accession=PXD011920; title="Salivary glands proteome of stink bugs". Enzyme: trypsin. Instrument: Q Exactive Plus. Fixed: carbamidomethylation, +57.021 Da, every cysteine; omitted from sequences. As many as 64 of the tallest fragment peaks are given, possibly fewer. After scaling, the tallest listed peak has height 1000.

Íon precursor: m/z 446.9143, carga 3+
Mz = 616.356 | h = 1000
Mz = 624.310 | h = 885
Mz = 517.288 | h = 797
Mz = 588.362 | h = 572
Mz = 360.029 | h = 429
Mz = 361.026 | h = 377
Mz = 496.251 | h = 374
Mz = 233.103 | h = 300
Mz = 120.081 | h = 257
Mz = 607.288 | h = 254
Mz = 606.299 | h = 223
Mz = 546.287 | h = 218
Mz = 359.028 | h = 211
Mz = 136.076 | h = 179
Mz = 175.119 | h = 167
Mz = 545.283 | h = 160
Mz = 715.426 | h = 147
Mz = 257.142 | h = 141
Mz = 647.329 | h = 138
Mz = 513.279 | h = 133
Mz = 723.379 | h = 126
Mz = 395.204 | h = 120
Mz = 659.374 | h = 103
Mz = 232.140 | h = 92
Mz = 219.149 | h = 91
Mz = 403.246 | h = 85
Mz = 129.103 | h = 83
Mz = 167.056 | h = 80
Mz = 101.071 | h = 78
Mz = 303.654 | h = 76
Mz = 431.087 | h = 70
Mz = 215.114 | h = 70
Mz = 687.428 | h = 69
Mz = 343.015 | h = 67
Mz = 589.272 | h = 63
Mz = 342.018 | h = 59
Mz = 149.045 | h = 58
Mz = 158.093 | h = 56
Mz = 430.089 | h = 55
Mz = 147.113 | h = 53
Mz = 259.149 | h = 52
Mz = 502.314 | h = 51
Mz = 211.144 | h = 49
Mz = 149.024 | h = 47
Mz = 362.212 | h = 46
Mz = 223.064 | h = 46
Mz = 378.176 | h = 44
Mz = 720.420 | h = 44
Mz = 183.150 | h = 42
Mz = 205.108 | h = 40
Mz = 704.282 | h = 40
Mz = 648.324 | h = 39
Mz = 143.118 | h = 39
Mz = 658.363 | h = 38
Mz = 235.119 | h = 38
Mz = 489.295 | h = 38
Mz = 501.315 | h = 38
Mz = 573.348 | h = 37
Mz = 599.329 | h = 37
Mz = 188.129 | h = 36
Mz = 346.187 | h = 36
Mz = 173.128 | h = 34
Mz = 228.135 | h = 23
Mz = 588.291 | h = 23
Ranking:
1. RFVNVVQTYGR [99%]
PTMs: none
Theoretical neutral mass: 1337.7204 Da
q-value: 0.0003
Precursor neutral mass: 1337.721 Da
Stretches of unproven order: R1-V3
Peaks accounted for: 101.071 (imm. Q) | 120.081 (imm. F) | 136.076 (imm. Y) | 158.093 (y1-17) | 175.119 (y1) | 215.114 (y2-17) | 228.135 (int(VQ)) | 232.140 (y2) | 259.149 (b4^2) | 303.654 (y5-18^2) | 378.176 (y3-17) | 395.204 (y3) | 403.246 (b3) | 489.295 (a4) | 496.251 (y4) | 517.288 (b4) | 588.362 (a5) | 599.329 (b5-17) | 606.299 (y5-18) | 607.288 (y5-17) | 616.356 (b5) | 624.310 (y5) | 687.428 (a6) | 715.426 (b6) | 723.379 (y6)